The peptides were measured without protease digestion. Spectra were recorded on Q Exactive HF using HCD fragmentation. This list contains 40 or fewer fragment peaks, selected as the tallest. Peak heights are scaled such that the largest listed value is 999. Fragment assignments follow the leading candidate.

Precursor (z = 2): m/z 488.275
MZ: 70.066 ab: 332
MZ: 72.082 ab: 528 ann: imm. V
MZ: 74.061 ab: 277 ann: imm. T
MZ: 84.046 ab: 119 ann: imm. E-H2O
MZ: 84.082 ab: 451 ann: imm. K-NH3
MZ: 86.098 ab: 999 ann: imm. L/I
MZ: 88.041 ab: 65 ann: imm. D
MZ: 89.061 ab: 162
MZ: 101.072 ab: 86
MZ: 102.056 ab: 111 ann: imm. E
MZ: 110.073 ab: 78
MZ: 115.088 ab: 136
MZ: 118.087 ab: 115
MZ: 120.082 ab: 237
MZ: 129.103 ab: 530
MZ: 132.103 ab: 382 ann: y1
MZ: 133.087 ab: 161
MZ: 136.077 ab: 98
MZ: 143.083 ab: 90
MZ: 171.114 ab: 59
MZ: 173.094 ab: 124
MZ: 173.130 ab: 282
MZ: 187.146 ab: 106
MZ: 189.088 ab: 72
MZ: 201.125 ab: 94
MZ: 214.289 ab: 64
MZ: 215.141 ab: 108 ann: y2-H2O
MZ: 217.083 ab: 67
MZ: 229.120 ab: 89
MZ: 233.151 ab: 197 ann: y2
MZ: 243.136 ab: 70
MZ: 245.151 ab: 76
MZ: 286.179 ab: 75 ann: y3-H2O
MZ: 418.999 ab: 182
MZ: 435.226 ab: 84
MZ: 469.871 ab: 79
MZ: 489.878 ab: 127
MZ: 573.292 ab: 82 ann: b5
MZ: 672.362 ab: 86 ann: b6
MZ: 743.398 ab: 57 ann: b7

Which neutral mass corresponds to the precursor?
The calculation (m/z − 1.00728) × 2 returns 974.535 Da.

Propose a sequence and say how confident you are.
- KEDTVVATL | confident

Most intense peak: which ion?
m/z 86.098: imm. L/I, the immonium ion of leucine or isoleucine.

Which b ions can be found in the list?
b5, b6 and b7.

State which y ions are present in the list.
y1 and y2.

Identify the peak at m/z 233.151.
At m/z 233.151 the ion is y2, which denotes the last 2 residues (TL), charge 1+.